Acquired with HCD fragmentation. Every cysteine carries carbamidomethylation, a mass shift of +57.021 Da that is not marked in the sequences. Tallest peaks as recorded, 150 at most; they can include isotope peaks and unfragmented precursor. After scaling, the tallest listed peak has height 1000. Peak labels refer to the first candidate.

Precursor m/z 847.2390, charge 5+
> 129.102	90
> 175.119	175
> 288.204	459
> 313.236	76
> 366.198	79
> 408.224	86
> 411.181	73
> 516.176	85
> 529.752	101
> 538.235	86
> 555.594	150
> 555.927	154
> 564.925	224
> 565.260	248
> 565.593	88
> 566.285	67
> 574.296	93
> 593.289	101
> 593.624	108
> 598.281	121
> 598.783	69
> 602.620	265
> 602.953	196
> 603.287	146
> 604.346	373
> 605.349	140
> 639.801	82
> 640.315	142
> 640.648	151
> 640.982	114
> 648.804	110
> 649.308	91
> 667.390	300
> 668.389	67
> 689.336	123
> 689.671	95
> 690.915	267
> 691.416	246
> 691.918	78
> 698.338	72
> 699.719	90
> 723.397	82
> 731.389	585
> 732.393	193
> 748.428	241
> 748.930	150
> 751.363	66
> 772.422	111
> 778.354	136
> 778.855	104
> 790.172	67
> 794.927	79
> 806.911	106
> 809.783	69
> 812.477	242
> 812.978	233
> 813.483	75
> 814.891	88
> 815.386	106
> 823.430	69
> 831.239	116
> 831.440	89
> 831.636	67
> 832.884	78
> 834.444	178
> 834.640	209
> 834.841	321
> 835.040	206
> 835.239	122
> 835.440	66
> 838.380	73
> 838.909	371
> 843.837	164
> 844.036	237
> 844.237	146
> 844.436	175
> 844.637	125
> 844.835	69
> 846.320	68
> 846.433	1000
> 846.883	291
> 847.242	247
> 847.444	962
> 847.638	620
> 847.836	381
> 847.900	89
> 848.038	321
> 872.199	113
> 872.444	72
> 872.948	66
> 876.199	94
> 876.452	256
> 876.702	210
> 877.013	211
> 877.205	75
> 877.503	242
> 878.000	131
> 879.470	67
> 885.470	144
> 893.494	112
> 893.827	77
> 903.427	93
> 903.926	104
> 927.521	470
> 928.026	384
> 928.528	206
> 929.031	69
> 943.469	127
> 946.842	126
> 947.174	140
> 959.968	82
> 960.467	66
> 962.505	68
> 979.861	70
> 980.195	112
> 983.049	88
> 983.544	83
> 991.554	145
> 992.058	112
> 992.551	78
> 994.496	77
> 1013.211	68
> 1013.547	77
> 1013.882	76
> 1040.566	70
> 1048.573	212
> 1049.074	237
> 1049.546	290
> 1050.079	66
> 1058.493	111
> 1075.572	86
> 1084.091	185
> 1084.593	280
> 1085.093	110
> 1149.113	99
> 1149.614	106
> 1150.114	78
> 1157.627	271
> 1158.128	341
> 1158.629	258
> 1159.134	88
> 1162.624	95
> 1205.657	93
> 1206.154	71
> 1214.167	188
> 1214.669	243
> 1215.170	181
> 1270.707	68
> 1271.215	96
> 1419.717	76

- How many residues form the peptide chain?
  Residues: 35.

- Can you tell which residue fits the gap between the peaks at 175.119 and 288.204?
  Subtraction gives 113.085, which matches the residue mass of leucine or isoleucine (L/I) (113.084).

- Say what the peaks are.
  175.119  y1+ +R
288.204  y2+ +L
885.470  y7+
690.915  y11++
748.428  y12++ +D
812.477  y13++ +K
927.521  y15++ +TE
991.554  y16++ +Q
1048.573  y17++ +N
1084.091  y18++ +A
1157.627  y19++ +F
1214.167  y20++ +L
809.783  y20+++
1270.707  y21++ +L
1013.211  y25+++
731.389  b6+
366.198  b6++
943.469  b8+ +PD
1058.493  b9+ +D
529.752  b9++
598.281  b10++ +H
648.804  b11++ +T
698.338  b12++ +V
778.354  b13++ +C
564.925  b14+++ +H
903.427  b15++ +L
602.620  b15+++
959.968  b16++ +L
640.315  b16+++
689.336  b17+++ +F
1075.572  y18-NH3++
1149.113  y19-NH3++
1205.657  y20-NH3++
667.390  b6-CH4SO+
879.470  b8-CH4SO+
994.496  b9-CH4SO+
639.801  b11-H2O++
313.236  a3+
834.444  parent-CH4SO^5
843.837  parent-NH3^5
847.242  parent^5
411.181  internal CHL
565.260  b14+++ isotope
565.593  b14+++ 2nd isotope
598.783  b10++ isotope
602.953  b15+++ isotope
603.287  b15+++ 2nd isotope
640.648  b16+++ isotope
640.982  b16+++ 2nd isotope
649.308  b11++ isotope
668.389  b6-CH4SO+ isotope
689.671  b17+++ isotope
691.416  y11++ isotope
691.918  y11++ 2nd isotope
732.393  b6+ isotope
748.930  y12++ isotope
778.855  b13++ isotope
812.978  y13++ isotope
813.483  y13++ 2nd isotope
834.640  parent-CH4SO^5 isotope
834.841  parent-CH4SO^5 2nd isotope
835.040  parent-CH4SO^5 3rd isotope
844.036  parent-NH3^5 isotope
844.237  parent-NH3^5 2nd isotope
844.436  parent-NH3^5 3rd isotope
847.444  parent^5 isotope
847.638  parent^5 2nd isotope
847.836  parent^5 3rd isotope
903.926  b15++ isotope
928.026  y15++ isotope
928.528  y15++ 2nd isotope
929.031  y15++ 3rd isotope
960.467  b16++ isotope
992.058  y16++ isotope
992.551  y16++ 2nd isotope
1013.547  y25+++ isotope
1013.882  y25+++ 2nd isotope
1049.074  y17++ isotope
1084.593  y18++ isotope
1085.093  y18++ 2nd isotope
1149.614  y19-NH3++ isotope
1150.114  y19-NH3++ 2nd isotope
1158.128  y19++ isotope
1158.629  y19++ 2nd isotope
1159.134  y19++ 3rd isotope
1206.154  y20-NH3++ isotope
1214.669  y20++ isotope
1215.170  y20++ 2nd isotope
1271.215  y21++ isotope

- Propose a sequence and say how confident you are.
  RAIM[Oxidation]KDPDDHTVCHLLFANQTEKDILLRPELEELR
Probability: 99%

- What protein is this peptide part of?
  NADH-cytochrome b5 reductase 3 (CYB5R3, P00387), residues 192 to 226.